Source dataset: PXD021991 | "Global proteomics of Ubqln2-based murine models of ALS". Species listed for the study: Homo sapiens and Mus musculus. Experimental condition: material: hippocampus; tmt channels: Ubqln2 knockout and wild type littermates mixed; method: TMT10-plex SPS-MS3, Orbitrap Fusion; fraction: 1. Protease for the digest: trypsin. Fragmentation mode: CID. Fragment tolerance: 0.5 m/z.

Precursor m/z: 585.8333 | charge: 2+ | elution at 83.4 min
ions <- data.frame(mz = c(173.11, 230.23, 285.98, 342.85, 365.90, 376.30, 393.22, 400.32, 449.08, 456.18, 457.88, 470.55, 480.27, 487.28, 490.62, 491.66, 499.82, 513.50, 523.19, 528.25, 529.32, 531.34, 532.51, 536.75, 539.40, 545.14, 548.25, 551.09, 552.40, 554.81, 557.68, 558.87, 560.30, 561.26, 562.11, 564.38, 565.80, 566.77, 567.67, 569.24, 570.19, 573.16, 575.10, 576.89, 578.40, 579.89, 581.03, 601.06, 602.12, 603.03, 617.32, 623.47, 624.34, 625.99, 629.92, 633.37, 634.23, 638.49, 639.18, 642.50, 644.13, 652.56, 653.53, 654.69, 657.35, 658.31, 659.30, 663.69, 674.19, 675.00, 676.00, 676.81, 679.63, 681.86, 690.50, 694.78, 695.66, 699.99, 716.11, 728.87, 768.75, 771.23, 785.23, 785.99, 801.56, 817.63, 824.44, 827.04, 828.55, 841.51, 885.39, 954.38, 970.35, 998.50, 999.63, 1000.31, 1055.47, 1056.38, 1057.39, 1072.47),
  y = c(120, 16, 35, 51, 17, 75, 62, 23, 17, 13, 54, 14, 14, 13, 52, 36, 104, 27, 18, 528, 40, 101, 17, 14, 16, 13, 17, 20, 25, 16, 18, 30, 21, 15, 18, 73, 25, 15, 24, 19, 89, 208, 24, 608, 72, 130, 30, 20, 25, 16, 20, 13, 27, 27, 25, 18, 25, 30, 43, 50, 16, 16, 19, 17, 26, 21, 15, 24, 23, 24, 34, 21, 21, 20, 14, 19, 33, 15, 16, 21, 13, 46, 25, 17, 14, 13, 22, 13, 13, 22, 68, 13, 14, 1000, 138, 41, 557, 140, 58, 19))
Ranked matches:
  [TMT6plex]-LGLEEGGLGP (confident, 99%)
Mods: a TMT 6/10/11-plex tag on the N-terminus
Calculated mass: 1169.6495 Da
Bond coverage: 3 of 9
Protein match: Phosphatidylinositol 4,5-bisphosphate 5-phosphatase A (Inpp5j, P59644)
Position in protein: 994-1003
Order taken from the database: L1-G7
Matched peaks: 173.11: y2, 285.98: y3, 576.89: p-H2O++, 624.34: b4-H2O, 885.39: b7, 998.50: b8, 999.63: b8 13C, 1055.47: b9, 1056.38: b9 13C